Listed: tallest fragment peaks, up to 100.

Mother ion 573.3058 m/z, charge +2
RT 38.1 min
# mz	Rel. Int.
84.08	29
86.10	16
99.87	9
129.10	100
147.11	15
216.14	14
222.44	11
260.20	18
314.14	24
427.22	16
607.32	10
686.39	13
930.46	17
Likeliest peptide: SKDELPSEIK - 90%
Mods: none
Calculated mass: 1144.5976 Da
Share of listed intensity explained: 85%
Protein: Choline binding protein A (cbpA, A0A0H2ZLS0)
Protein's organism: Streptococcus pneumoniae
Residues the ladder does not order: S1-K2, D3-E8
Annotation:
* 147.11 = y1
* 260.20 = y2
* 930.46 = y8
* 216.14 = b2
* 129.10 = y1-H2O
* 314.14 = b3-NH3
* 427.22 = int(ELPS)
* 84.08 = K-NH3 immonium
* 86.10 = L/I immonium

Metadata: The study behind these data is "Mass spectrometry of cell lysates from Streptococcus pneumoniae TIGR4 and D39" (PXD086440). Species listed for the study: Streptococcus pneumoniae TIGR4 and Streptococcus pneumoniae D39. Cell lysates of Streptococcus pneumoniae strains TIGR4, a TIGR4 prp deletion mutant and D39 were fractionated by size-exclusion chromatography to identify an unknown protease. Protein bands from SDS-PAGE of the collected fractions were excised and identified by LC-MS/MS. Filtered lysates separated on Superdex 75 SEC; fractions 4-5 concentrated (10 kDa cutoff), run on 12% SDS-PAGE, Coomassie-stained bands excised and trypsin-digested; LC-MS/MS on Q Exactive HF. The sample: strain: D39; genotype: wild type; material: cell lysate; extract: size-exclusion fractions 4-5, >10 kDa, SDS-PAGE band. enzyme=trypsin. Run on Q Exactive HF.